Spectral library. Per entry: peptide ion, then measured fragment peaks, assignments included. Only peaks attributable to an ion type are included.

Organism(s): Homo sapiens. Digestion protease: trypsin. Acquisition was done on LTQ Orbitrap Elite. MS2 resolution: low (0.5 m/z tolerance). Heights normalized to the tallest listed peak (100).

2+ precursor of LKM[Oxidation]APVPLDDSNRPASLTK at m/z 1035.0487
460.41[6] <b4>
616.37[13] <y6>
628.46[5] <a6>
656.50[14] <b6>
657.52[5] <b6 isotope>
707.65[22] <y13++>
772.65[5] <y7>
805.73[25] <y15++>
866.68[8] <b8>
911.82[16] <b17++>
914.89[43] <y17++>
973.67[65] <y9>
974.68[27] <y9 isotope>
1070.74[8] <y10-H2O>
1088.68[87] <y10>
1089.74[36] <y10 isotope>
1096.72[19] <b10>
1097.71[10] <b10 isotope>
1203.87[11] <y11>
1204.86[7] <y11 isotope>
1413.92[100] <y13>
1414.93[63] <y13 isotope>
1610.04[62] <y15>
1611.02[45] <y15 isotope>
1621.98[5] <b15>
1681.11[17] <y16>
1682.02[13] <y16 isotope>
Match confidence: 99%